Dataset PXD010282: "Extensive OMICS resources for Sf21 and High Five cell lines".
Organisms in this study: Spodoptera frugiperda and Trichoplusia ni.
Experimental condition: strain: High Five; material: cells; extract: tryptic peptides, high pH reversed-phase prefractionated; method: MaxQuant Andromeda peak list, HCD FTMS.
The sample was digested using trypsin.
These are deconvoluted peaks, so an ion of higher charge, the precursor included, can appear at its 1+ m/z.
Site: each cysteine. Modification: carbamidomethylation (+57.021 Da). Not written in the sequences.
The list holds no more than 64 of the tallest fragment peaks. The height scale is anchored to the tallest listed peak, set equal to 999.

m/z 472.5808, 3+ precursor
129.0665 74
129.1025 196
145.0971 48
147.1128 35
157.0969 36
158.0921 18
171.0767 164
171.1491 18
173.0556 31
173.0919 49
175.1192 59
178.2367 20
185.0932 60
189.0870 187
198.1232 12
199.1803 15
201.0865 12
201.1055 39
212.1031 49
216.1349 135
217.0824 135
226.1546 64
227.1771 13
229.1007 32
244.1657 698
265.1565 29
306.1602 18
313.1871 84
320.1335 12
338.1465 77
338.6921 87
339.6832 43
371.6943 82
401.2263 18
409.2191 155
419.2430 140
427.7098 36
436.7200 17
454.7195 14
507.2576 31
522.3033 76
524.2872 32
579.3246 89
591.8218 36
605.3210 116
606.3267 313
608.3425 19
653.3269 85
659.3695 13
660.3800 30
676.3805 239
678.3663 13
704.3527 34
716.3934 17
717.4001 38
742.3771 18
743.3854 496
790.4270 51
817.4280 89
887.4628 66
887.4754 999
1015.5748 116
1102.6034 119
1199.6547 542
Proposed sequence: TDPSKPNPGIFSR - 99%
Mods: none
Chemical formula: C62H98N18O20
Share of listed intensity explained: 51%
Backbone bonds with an ion: 10 of 12
Protein: Serine/arginine repetitive matrix protein 1-like (LOC113499216, A0A7E5W4H0)
Protein's organism: Trichoplusia ni
Precursor neutral mass: 1414.721 Da
Stretches of unproven order: T1-D2, F11-S12
Ion assignments:
129.0665 74 ?
129.1025 196 ?
145.0971 48 ?
147.1128 35 ?
157.0969 36 internal-PS-CO
158.0921 18 y1-NH3
171.0767 164 ?
171.1491 18 ?
173.0556 31 ?
173.0919 49 ?
175.1192 59 y1
178.2367 20 ?
185.0932 60 internal-PS
189.0870 187 a2
198.1232 12 internal-SK-H2O
199.1803 15 ?
201.0865 12 ?
201.1055 39 ?
212.1031 49 internal-PN
216.1349 135 internal-SK
217.0824 135 b2
226.1546 64 internal-KP
227.1771 13 ?
229.1007 32 ?
244.1657 698 ?
265.1565 29 ?
306.1602 18 ?
313.1871 84 internal-PSK
320.1335 12 ?
338.1465 77 ?
338.6921 87 y6²⁺
339.6832 43 ?
371.6943 82 ?
401.2263 18 ?
409.2191 155 y3
419.2430 140 ?
427.7098 36 ?
436.7200 17 ?
454.7195 14 ?
507.2576 31 ?
522.3033 76 y4
524.2872 32 internal-PSKPN
579.3246 89 y5
591.8218 36 y11-NH3²⁺
605.3210 116 ?
606.3267 313 ?
608.3425 19 ?
653.3269 85 ?
659.3695 13 ?
660.3800 30 ?
676.3805 239 y6
678.3663 13 ?
704.3527 34 ?
716.3934 17 ?
717.4001 38 ?
742.3771 18 ?
743.3854 496 ?
790.4270 51 y7
817.4280 89 ?
887.4628 66 ?
887.4754 999 y8
1015.5748 116 y9
1102.6034 119 y10
1199.6547 542 y11